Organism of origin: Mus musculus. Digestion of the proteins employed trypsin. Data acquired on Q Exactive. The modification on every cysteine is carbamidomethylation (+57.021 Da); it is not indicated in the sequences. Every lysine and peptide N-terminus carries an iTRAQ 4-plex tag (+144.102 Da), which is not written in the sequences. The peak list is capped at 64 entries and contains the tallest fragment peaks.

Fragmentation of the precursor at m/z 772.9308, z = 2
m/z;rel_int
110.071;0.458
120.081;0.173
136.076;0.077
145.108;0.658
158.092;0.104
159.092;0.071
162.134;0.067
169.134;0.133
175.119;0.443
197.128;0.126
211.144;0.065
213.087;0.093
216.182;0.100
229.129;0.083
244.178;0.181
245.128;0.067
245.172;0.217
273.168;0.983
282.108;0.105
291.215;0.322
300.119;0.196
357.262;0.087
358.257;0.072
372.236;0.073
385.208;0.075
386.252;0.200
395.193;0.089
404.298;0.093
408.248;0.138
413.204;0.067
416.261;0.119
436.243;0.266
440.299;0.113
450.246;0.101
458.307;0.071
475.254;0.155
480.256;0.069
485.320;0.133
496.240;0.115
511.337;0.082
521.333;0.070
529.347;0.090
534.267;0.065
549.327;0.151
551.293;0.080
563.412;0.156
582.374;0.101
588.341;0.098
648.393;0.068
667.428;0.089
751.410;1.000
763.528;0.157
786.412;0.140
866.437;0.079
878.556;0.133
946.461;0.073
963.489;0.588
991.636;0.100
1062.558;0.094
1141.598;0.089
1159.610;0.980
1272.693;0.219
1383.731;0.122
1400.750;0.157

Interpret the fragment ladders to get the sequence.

The precursor ion (m/z 772.9308, charge 2+) has a neutral mass of 1543.847 Da.

y-ion ladder, read starting at the C-terminus, from H2O plus a proton (19.018):
y1 175.119: +156.101 = R
y(n) 450.246: +275.127 = possibly F + Q (order not shown)
y(n) 551.293: +101.047 = T
y(n) 751.410: +200.117 = possibly L/I + S, or T + V (order not shown)
y(n) 866.437: +115.027 = D
y(n) 963.489: +97.052 = P
y(n) 1062.558: +99.069 = V
y(n) 1159.610: +97.052 = P
y(n) 1272.693: +113.083 = L/I
MH+ - last y ion: 272.16 = Q with the terminal +144.10

b series, reading in from the N-terminus, initial value a proton (1.007):
b1 273.168: +272.161 = Q with the terminal +144.10
b2 386.252: +113.084 = L/I
b4 582.374: +196.122 = possibly P + V (order not shown)

Reading, N- to C-terminus: QLPVPD[200.117 Da]T[275.127 Da]R (unresolved stretches are given as masses). Mass does not tell L from I, so L stands for either.

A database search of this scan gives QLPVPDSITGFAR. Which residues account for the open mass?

- SI: calculated 200.116, observed 200.117
- GFA: calculated 275.127, observed 275.127
Total: 1543.848 Da calculated, 1543.847 Da from the precursor.

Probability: 99%
Annotation:
imm F	120.081
cleaved tag	145.108
y1-NH3	158.092
PV-CO internal	169.134
y1	175.119
PV internal	197.128
LP internal	211.144
PD internal	213.087
y2-NH3	229.129
a1	245.172
b1	273.168
PDS-H2O internal	282.108
PDS internal	300.119
a2	358.257
b2	386.252
PDSI internal	413.204
y4	450.246
PVPDS internal	496.240
y5-NH3	534.267
y5	551.293
b4	582.374
y7	751.410
y8	866.437
y9-NH3	946.461
y9	963.489
y10	1062.558
y11-H2O	1141.598
y11	1159.610
y12	1272.693